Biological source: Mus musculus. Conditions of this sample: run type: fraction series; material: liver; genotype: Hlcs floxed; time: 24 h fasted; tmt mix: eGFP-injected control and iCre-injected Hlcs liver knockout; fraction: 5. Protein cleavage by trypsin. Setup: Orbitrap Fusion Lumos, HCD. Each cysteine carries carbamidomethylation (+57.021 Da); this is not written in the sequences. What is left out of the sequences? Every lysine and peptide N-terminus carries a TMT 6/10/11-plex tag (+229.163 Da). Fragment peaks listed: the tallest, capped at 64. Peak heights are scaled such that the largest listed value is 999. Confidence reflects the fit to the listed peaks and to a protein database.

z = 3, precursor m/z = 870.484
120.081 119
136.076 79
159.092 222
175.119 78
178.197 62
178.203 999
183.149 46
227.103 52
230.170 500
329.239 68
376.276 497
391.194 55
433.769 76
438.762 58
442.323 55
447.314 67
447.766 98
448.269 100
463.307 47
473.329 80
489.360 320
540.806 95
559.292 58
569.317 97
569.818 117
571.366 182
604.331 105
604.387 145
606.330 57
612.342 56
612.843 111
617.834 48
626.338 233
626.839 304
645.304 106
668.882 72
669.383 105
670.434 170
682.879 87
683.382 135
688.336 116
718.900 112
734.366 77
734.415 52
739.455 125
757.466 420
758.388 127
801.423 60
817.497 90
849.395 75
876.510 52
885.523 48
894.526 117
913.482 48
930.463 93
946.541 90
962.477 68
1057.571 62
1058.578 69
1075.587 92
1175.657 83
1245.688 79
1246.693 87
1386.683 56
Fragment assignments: 230.170 = intact tag, 376.276 = y1, 757.466 = b5, 489.360 = y2, 626.839 = b9²⁺ isotope, 626.338 = b9²⁺, 159.092 = Imm-W, 571.366 = b3, 670.434 = b4, 604.387 = y3, 683.382 = b10²⁺ isotope, 739.455 = b5-H2O, 569.818 = b8²⁺ isotope, 894.526 = b6, 448.269 = b6²⁺ isotope, 447.766 = b6²⁺, 569.317 = b8²⁺, 540.806 = b7²⁺, 1075.587 = y7, 817.497 = y5, 946.541 = y6, 682.879 = b10²⁺, 1246.693 = y9 isotope, 1245.688 = y9, 1058.578 = y7-H2O isotope, 329.239 = b1, 1057.571 = y7-H2O, 438.762 = b6-H2O²⁺, 442.323 = b2, 876.510 = b6-H2O
Ranking: {"VIEVSHWGNIAVEENVDLK": "99%"}
Modifications: only the fixed ones | Formula: C112[13C]8H191N27[15N]2O35 | Monoisotopic mass: 2608.4266 Da | Intensity explained: 58% | Bonds covered: 16 of 18 | Taxon: Mus musculus | Observed mass: 2608.430 Da